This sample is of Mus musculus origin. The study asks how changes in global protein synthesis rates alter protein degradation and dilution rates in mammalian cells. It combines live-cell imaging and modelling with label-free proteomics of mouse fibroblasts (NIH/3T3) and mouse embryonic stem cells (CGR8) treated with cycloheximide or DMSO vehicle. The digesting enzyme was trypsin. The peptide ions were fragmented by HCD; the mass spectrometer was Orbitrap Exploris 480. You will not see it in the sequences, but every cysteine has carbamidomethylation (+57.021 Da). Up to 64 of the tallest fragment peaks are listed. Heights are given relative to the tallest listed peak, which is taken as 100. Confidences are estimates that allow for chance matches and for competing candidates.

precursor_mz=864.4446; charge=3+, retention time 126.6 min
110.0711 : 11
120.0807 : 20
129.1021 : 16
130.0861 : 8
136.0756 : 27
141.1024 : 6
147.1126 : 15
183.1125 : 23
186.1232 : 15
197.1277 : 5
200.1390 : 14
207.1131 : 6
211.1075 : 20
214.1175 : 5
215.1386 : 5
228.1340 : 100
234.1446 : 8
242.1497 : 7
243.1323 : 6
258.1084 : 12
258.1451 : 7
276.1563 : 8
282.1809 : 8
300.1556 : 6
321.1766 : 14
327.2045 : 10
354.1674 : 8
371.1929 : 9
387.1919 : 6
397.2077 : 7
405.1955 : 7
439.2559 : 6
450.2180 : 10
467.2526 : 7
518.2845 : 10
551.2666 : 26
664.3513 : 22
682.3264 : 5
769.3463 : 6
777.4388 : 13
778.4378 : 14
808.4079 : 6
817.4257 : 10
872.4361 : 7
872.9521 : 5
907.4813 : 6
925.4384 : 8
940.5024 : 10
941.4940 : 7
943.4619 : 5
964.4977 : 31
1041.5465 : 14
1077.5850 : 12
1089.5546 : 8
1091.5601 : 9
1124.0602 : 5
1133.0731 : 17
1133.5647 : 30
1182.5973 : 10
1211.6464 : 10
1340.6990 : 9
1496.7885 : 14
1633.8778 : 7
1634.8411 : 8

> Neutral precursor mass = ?
Neutral mass: 2590.312 Da; formula: (m/z − 1.00728) × 3.

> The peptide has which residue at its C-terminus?
K (lysine).

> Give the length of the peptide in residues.
It has 24 residues.

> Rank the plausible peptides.
LNVSSDTIQHGVEGLTYLLTESSK
Match confidence: very high

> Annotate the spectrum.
[(147.1126, "y1"), (234.1446, "y2"), (321.1766, "y3"), (450.2180, "y4"), (551.2666, "y5"), (664.3513, "y6"), (777.4388, "y7"), (940.5024, "y8"), (1041.5465, "y9"), (1211.6464, "y11"), (1340.6990, "y12"), (1496.7885, "y14"), (817.4257, "y15++"), (1089.5546, "y20++"), (1133.0731, "y21++"), (1182.5973, "y22++"), (228.1340, "b2"), (327.2045, "b3"), (964.4977, "b18++"), (129.1021, "y1-H2O"), (130.0861, "y1-NH3"), (808.4079, "y15-H2O++"), (872.4361, "y16-H2O++"), (872.9521, "y16-NH3++"), (1124.0602, "y21-H2O++"), (211.1075, "b2-NH3"), (397.2077, "b4-NH3"), (682.3264, "b13-NH3++"), (200.1390, "a2"), (186.1232, "internal NV-CO"), (197.1277, "internal TI-H2O"), (214.1175, "internal NV"), (215.1386, "internal TI"), (242.1497, "internal IQ"), (300.1556, "internal EGL"), (110.0711, "imm(H)"), (136.0756, "imm(Y)")]

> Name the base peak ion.
That's b2 at m/z 228.1340, in other words the first 2 residues (LN), charge 1+.